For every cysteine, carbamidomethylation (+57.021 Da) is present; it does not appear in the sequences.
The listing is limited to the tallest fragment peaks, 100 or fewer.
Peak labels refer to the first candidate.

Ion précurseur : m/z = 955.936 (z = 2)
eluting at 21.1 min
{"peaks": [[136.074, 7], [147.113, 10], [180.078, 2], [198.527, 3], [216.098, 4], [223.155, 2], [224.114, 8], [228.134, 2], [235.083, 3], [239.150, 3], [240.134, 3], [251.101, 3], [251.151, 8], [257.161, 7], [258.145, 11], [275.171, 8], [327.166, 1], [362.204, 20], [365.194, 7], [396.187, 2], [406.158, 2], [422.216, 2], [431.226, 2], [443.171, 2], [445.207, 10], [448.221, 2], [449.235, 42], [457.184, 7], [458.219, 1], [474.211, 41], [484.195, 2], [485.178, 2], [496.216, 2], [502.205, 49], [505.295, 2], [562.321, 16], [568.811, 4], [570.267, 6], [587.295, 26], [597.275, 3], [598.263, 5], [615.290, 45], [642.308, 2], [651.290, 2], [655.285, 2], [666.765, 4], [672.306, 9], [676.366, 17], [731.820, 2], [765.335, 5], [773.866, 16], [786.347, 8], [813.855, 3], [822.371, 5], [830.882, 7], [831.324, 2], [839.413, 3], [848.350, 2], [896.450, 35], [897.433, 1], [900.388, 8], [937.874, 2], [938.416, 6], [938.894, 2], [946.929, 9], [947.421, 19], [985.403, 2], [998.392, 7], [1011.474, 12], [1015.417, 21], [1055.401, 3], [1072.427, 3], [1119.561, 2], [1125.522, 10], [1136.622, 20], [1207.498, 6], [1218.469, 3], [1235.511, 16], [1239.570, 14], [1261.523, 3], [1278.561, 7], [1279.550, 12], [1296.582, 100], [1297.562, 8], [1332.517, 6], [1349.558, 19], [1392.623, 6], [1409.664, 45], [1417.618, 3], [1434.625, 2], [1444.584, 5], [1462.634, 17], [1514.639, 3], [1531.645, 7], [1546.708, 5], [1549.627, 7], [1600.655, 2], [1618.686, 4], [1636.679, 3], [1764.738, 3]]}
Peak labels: 147.113 [y1 +K]; 275.171 [y2 +Q]; 362.204 [y3 +S]; 449.235 [y4 +S]; 562.321 [y5 +L]; 676.366 [y6 +N]; 839.413 [y7 +Y]; 896.450 [y8 +G]; 1011.474 [y9 +D]; 1125.522 [y10 +N]; 1239.570 [y11 +N]; 1296.582 [y12 +G]; 1409.664 [y13 +L]; 1546.708 [y14 +H]; 773.866 [y14++]; 830.882 [y15++ +N]; 251.101 [b2 +SY]; 502.205 [b4 +NH]; 615.290 [b5 +L]; 672.306 [b6 +G]; 786.347 [b7 +N]; 900.388 [b8 +N]; 1015.417 [b9 +D]; 1072.427 [b10 +G]; 1235.511 [b11 +Y]; 1349.558 [b12 +N]; 1462.634 [b13 +L]; 731.820 [b13++]; 1636.679 [b15 +SS]; 1764.738 [b16 +Q]; 257.161 [y2-H2O]; 258.145 [y2-NH3]; 431.226 [y4-H2O]; 1278.561 [y12-H2O]; 1279.550 [y12-NH3]; 1392.623 [y13-NH3]; 822.371 [y15-NH3++]; 484.195 [b4-H2O]; 485.178 [b4-NH3]; 597.275 [b5-H2O]; 598.263 [b5-NH3]; 655.285 [b6-NH3]; 998.392 [b9-NH3]; 1055.401 [b10-NH3]; 1218.469 [b11-NH3]; 1332.517 [b12-NH3]; 666.765 [b12-NH3++]; 1531.645 [b14-H2O]; 1618.686 [b15-H2O]; 474.211 [a4]; 587.295 [a5]; 946.929 [parent-H2O++]; 947.421 [parent-NH3++]; 216.098 [SQ internal]; 223.155 [HL-CO internal]; 228.134 [NL internal]; 251.151 [HL internal]; 365.194 [NHL internal]; 422.216 [NHLG internal]; 448.221 [GYNL internal]; 136.074 [imm(Y)]
ID: SYNHLGNNDGYNLSSQK
Est. probability: 0.99
PTMs: none
Elemental formula: C80H119N25O30
Share of listed intensity explained: 84%
Source protein: inositol-3-phosphate synthase (SMACR_06543, A0A8S8ZXD5)
Protein positions: 355-371
Precursor neutral mass: 1909.857 Da

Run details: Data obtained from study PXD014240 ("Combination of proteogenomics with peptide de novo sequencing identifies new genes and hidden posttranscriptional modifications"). The analysed material came from Sordaria macrospora. Sample conditions: strain: R19027 (wild type); genotype: wild type; genome: PRJNA391581; material: mycelium; time: 7 days; medium: BMM liquid medium; method: trypsin digestion, pH 8. The protease here was trypsin.